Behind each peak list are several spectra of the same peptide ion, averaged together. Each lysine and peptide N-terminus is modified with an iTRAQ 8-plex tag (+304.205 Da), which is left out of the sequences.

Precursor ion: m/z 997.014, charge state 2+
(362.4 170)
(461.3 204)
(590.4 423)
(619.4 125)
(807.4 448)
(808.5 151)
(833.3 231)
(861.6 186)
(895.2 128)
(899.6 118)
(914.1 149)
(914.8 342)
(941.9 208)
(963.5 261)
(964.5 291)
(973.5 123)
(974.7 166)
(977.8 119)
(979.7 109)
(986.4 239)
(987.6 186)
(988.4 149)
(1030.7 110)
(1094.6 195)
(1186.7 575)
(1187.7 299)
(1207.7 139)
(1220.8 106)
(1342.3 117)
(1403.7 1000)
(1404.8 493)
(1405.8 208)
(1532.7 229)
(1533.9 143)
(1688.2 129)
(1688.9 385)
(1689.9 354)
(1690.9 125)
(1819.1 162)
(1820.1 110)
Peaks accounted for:
y5 619.4
y9 963.5
y10 1094.6
y11 1207.7
y13 1403.7
y14 1532.7
b1 362.4
b2 461.3
b3 590.4
b6 899.6
b7 1030.7
y15-H2O++ 807.4
y13 iso1 1404.8
y14 iso1 1533.9
Possible peptides:
1. GVEPVIMSAGELESDR (99%)
Monoisotopic mass: 1992.0141 Da
Explained intensity: 43%
Cleavages seen: 7 of 15
Order not fixed by the main ion series: P4-V5, S8-E11, L12-R16

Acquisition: Taxon: Arabidopsis thaliana. The peptide ions were fragmented by CID. Fragment masses are of low resolution, good to about 0.5 m/z.